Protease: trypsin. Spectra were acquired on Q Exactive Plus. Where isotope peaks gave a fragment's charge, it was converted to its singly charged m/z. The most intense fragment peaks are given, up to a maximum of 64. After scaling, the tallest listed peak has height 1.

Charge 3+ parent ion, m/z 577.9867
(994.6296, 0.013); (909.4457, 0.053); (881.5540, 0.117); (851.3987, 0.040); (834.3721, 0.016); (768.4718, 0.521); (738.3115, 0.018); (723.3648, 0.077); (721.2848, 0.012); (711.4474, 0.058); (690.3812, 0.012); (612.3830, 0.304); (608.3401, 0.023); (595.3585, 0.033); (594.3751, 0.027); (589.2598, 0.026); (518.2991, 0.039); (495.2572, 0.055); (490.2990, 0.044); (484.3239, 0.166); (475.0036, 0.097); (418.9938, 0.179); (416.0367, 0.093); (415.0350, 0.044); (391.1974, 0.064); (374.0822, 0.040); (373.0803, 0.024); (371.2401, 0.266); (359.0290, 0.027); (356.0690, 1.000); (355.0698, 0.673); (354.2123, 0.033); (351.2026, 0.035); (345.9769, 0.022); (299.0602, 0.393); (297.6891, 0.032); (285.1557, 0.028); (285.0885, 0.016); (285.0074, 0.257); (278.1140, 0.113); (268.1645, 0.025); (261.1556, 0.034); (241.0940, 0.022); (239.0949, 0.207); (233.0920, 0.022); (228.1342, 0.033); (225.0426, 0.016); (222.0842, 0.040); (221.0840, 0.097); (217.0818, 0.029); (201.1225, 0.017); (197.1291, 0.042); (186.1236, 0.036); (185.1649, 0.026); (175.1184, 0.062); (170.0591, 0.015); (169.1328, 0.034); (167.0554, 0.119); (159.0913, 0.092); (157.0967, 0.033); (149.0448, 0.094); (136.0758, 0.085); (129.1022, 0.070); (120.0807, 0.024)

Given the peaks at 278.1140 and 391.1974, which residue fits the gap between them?
Observed 113.0834, residue mass 113.0841, matched to leucine or isoleucine (L/I).

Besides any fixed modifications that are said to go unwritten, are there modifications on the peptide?
No, none.

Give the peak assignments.
768.4718 -> y(7), 612.3830 -> y(5), 371.2401 -> y(3), 484.3239 -> y(4), 881.5540 -> y(8), 278.1140 -> b(2), 136.0758 -> imm Y, 391.1974 -> b(3), 175.1184 -> y(1), 711.4474 -> y(6), 851.3987 -> b(7), 186.1236 -> y(3)++, 595.3585 -> y(5)-NH3, 354.2123 -> y(3)-NH3, 285.1557 -> int. GVQ, 738.3115 -> b(6), 834.3721 -> b(7)-NH3, 721.2848 -> b(6)-NH3

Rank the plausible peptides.
YNIMSEILGVQIPVR
Assignment confidence: confident

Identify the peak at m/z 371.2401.
Ion y(3) is the peak at m/z 371.2401: the last 3 residues (PVR), charge 1+.